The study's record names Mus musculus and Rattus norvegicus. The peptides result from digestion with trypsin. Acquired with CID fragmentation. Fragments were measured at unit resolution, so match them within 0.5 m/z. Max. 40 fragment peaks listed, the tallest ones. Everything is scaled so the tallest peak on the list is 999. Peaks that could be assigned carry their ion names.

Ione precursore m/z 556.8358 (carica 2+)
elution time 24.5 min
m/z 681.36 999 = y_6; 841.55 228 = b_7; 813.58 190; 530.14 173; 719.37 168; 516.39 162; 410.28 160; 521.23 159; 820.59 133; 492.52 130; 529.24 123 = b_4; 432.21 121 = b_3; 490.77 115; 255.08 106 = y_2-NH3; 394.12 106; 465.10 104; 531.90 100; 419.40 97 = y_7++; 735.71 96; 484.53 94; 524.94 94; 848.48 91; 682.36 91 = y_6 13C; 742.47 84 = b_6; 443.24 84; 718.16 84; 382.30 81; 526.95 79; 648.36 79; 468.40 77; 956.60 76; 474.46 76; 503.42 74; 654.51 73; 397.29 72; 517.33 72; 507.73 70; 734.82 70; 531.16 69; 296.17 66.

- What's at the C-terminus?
  R, that is, arginine.

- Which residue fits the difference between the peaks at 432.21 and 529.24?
  The two peaks differ by 97.03; this matches proline (P), residue mass 97.05.

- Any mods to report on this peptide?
  No, there is none to report.

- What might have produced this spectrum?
    FKRPVNVPR | 0.98

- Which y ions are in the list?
  y6 and y7.

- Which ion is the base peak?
  m/z 681.36 is y_6: the last 6 residues (PVNVPR), charge 1+.